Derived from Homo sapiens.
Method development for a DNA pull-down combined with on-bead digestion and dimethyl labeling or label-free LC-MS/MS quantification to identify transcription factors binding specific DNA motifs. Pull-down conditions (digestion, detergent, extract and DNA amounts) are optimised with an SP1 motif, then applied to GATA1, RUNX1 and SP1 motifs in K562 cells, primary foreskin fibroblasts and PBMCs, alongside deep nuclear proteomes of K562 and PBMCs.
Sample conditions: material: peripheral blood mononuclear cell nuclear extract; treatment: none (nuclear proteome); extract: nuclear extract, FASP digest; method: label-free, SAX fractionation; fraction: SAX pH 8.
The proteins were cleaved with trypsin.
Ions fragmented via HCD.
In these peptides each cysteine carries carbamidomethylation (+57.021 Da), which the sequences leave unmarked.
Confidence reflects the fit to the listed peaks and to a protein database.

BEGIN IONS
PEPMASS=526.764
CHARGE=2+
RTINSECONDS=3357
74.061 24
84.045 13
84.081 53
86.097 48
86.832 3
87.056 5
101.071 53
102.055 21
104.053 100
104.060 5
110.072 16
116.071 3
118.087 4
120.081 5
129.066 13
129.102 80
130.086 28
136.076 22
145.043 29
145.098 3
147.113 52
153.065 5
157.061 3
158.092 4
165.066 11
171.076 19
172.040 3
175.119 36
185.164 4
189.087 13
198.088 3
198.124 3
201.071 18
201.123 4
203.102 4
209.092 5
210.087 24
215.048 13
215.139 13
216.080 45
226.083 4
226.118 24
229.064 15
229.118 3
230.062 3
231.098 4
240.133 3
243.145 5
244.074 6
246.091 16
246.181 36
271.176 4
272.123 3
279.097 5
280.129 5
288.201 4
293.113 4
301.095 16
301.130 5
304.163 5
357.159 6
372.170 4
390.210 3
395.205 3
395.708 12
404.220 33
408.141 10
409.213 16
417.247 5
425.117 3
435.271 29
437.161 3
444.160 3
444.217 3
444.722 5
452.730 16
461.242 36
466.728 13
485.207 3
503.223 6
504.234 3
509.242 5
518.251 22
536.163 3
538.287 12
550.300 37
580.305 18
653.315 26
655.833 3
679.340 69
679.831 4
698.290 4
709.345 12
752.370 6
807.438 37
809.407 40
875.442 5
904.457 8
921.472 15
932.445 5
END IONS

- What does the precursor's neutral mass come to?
  1051.513 Da = 2 × (m/z − 1.00728).

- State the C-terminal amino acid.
  Arginine, R.

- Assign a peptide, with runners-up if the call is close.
  MNKEDFLR
Confidence: secure, 99%

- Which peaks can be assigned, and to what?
  84.045 is imm(E-H2O), 84.081 is imm(K-NH3), 86.097 is imm(L/I), 87.056 is imm(N), 102.055 is imm(E), 104.053 is imm(M), 120.081 is imm(F), 158.092 is y1-NH3, 175.119 is y1, 229.064 is b2-NH3, 246.091 is b2, 271.176 is y2-NH3, 288.201 is y2, 357.159 is b3-NH3, 395.708 is y6-NH3^2, 404.220 is y6^2, 435.271 is y3, 452.730 is y7-NH3^2, 461.242 is y7^2, 503.223 is b4, 518.251 is precursor-NH3^2, 550.300 is y4, 679.340 is y5, 807.438 is y6, 904.457 is y7-NH3, 921.472 is y7

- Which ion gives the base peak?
  m/z 104.053: imm(M), the immonium ion of methionine.

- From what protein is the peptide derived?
  Friend leukemia integration 1 transcription factor (FLI1, Q01543), residues 170 to 177.

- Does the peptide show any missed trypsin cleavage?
  Uncut after K3; total 1.